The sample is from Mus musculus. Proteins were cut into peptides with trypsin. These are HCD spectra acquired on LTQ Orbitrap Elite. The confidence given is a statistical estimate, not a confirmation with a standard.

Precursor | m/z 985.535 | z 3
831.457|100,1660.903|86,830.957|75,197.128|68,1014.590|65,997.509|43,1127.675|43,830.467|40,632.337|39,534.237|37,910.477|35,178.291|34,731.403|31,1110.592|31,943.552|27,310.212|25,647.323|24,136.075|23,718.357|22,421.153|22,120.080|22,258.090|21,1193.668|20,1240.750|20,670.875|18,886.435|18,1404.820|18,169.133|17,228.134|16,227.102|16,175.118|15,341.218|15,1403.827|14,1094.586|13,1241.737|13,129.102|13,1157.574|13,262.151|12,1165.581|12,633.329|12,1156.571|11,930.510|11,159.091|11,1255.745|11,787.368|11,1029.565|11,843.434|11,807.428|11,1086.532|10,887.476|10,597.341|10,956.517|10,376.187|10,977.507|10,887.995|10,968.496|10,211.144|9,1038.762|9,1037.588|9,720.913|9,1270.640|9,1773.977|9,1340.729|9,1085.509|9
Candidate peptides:
1. LPPLDTSTLVGVFVEYIISPSQFYIR (prob. 90%)
Modifications: none; Elemental formula: C141H216N30O39; Share of listed intensity explained: 15%; Backbone bonds with an ion: 7 of 25; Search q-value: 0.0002; Protein: Tudor domain-containing protein 5 (Tdrd5, Q5VCS6); Measured neutral mass: 2953.583 Da; Order not fixed by the main ion series: L1-P2, P3-V10, G11-V12, F13-I17, P20-I25
Labelled peaks:
- 120.080: Imm-F
- 136.075: Imm-Y
- 175.118: y1
- 211.144: b2
- 807.428: b8-H2O
- 910.477: y7
- 997.509: y8
- 1037.588: b10
- 1110.592: y9
- 1193.668: b12